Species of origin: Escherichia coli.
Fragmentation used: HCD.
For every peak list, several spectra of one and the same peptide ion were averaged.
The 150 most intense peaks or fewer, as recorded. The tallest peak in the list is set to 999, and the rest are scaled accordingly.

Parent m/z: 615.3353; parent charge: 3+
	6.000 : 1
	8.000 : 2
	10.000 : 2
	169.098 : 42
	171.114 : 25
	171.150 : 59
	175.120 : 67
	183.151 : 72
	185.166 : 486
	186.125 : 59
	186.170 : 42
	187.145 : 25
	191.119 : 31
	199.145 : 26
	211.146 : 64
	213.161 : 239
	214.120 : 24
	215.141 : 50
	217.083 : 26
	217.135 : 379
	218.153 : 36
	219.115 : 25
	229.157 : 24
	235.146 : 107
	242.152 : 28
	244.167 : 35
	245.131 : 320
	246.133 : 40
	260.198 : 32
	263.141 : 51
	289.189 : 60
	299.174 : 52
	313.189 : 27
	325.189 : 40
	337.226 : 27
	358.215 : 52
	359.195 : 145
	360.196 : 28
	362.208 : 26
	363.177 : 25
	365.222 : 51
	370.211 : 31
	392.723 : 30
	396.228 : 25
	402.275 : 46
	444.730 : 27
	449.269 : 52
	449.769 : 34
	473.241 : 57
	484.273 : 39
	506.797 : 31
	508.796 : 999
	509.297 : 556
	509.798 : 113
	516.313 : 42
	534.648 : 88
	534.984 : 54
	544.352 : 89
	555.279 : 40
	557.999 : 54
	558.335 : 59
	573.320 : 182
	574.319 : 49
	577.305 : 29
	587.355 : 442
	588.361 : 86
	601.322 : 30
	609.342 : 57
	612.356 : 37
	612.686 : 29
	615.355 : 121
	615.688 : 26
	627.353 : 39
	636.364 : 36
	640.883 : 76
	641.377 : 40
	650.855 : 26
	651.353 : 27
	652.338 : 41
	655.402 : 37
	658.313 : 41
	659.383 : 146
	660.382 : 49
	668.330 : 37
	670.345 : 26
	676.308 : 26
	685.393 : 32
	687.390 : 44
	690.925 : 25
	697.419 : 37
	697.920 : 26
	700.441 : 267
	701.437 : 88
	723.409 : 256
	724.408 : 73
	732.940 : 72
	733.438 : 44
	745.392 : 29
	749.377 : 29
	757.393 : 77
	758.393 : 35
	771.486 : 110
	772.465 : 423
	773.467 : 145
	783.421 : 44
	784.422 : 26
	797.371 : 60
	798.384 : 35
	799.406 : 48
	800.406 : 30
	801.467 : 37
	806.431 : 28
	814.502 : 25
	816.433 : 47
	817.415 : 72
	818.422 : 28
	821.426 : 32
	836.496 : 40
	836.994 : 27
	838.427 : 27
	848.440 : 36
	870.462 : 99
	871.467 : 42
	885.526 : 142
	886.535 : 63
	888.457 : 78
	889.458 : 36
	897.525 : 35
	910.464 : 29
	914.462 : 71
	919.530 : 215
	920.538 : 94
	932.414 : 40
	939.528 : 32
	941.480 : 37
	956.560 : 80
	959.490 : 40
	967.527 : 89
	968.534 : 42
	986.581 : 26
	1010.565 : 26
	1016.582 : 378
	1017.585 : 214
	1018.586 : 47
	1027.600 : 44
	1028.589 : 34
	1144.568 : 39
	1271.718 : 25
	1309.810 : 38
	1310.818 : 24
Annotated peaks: 587.355 y6, 700.441 y7, 771.486 y8, 885.526 y9, 956.560 y10, 1027.600 y11, 1271.718 y13, 636.364 y13^2, 816.433 y17^2, 213.161 b2, 670.345 b7, 817.415 b8, 888.457 b9, 959.490 b10, 1144.568 b12, 939.528 y10-NH3, 1010.565 y11-NH3, 757.393 y16-NH3^2, 555.279 b6-H2O, 652.338 b7-H2O, 799.406 b8-H2O, 941.480 b10-H2O, 185.166 a2, 609.342 p-H2O^3, 242.152 internal ALG, 299.174 internal NAL, 370.211 internal ANAL, 186.170 a2+i, 588.361 y6+i, 701.437 y7+i, 800.406 b8-H2O+i, 818.422 b8+i, 886.535 y9+i, 889.458 b9+i, 1028.589 y11+i
What it could be:
  VLTGDSPFAANALGKLAAQ (confidence 90%)
Modified residues: none
Molecular formula: C82H134N22O26
Explained intensity: 26%
Stretches of unproven order: V1-L2, T3-S6, G14-Q19